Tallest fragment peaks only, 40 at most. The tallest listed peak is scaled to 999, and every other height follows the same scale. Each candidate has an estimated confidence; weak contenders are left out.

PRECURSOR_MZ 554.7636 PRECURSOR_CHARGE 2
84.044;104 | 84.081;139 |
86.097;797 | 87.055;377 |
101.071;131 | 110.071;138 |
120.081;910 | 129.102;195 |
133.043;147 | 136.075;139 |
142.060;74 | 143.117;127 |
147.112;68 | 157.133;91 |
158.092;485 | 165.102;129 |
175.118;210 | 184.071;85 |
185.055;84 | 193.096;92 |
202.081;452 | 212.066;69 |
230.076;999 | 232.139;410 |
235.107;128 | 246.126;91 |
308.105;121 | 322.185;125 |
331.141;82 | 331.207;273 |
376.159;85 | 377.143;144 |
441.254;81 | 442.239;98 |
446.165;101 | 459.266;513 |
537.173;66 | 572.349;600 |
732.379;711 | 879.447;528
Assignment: (+57.02)-GDFC(+57.02)IQVGR
Confidence: likely
Other candidates: nothing close
Identified fragments: imm. Q-NH3 = 84.044 | imm. L/I = 86.097 | a1+ = 87.055 | imm. Q = 101.071 | imm. F = 120.081 | imm. C(cam) = 133.043 | y1-NH3+ = 158.092 | y1+ = 175.118 | a2+ = 202.081 | b2-H2O+ = 212.066 | b2+ = 230.076 | y2+ = 232.139 | FC(+57.02) internal = 308.105 | y3+ = 331.207 | b3+ = 377.143 | y4-H2O+ = 441.254 | y4-NH3+ = 442.239 | y4+ = 459.266 | b4+ = 537.173 | y5+ = 572.349 | y6+ = 732.379 | y7+ = 879.447

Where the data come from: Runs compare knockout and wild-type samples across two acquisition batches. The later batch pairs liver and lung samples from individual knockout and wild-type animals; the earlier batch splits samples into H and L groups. Experimental condition: material: lung. The protease here was trypsin. Fragmentation used: HCD.